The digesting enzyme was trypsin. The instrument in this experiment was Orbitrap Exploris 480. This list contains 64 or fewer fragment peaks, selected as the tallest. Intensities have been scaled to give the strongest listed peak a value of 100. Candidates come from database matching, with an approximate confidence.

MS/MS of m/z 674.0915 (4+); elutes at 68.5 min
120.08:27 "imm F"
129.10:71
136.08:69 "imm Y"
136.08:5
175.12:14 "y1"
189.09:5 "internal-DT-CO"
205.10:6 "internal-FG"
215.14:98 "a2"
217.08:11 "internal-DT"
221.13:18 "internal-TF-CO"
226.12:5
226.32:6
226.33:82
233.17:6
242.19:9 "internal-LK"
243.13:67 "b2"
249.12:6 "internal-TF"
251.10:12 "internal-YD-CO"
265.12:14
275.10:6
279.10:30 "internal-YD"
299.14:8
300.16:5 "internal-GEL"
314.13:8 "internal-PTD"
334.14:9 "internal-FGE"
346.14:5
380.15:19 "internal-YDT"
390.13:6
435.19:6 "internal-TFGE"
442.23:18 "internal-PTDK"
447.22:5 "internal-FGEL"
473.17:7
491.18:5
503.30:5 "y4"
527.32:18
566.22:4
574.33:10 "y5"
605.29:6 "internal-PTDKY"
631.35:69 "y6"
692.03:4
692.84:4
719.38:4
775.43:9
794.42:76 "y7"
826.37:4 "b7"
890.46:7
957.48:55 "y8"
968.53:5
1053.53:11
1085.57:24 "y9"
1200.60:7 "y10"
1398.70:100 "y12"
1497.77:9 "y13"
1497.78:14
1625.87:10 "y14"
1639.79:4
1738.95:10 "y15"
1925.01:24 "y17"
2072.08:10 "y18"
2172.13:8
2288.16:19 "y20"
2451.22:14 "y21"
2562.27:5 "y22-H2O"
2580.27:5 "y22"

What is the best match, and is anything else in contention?
#1 IEYDTFGELKVPTDKYYGAQTVR (prob. 99%)